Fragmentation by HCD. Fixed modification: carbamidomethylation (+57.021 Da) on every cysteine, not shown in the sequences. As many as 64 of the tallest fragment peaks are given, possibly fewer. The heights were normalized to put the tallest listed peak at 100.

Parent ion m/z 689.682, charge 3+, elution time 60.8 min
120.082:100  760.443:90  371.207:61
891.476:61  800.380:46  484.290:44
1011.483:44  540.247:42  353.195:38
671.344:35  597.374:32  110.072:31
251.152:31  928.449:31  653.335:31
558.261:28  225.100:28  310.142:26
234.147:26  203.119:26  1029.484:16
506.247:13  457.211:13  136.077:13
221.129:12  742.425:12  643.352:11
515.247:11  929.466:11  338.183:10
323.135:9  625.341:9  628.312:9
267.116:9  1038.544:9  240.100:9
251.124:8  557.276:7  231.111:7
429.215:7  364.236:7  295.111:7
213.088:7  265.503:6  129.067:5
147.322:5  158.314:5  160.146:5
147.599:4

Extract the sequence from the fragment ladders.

The neutral mass is 2066.024 Da for the 3+ precursor at m/z 689.682.

The y ladder begins at 19.018 (water plus a proton) and is read from the C-terminus:
y2 234.147: +215.129 = possibly K + S
y3 371.207: +137.060 = H
y4 484.290: +113.083 = L/I
y5 597.374: +113.084 = L/I
y6 760.443: +163.069 = Y
y7 891.476: +131.033 = M
y8 1038.544: +147.068 = F
What remains between the final y ion and the whole peptide (MH+)? 1028.49 = an unresolved gap

b series read N-terminus first; origin at a proton (1.007):
b(n) 310.142: +309.135 = an unresolved gap
b(n) 457.211: +147.069 = F
b(n) 558.261: +101.050 = T
b(n) 671.344: +113.083 = L/I
b(n) 800.380: +129.036 = E
b(n) 928.449: +128.069 = Q
b(n) 1029.484: +101.035 = T

Reading, N- to C-terminus: <gap 309.135>FTLEQTFMYLLH<gap 215.129> (unresolved stretches are given as masses). Read L as L or I.

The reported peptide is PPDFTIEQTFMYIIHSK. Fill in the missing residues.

309.135 Da is PPD, whose residues add up to 309.132.
215.129 Da is SK, whose residues add up to 215.127.
The peptide's calculated mass is 2066.018 Da.

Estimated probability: 99%
Interpreted peaks: {"110.072": "imm(H)", "120.082": "imm(F)", "136.077": "imm(Y)", "213.088": "PD internal", "225.100": "HS internal", "234.147": "y2", "251.152": "IH internal", "267.116": "MY-CO internal", "295.111": "MY internal", "310.142": "b3", "338.183": "IHS internal", "353.195": "y3-H2O", "364.236": "IIH internal", "371.207": "y3", "429.215": "a4", "457.211": "b4", "484.290": "y4", "540.247": "b5-H2O", "558.261": "b5", "597.374": "y5", "643.352": "a6", "653.335": "b6-H2O", "671.344": "b6", "742.425": "y6-H2O", "760.443": "y6", "800.380": "b7", "891.476": "y7", "928.449": "b8", "1011.483": "b9-H2O", "1029.484": "b9", "1038.544": "y8"}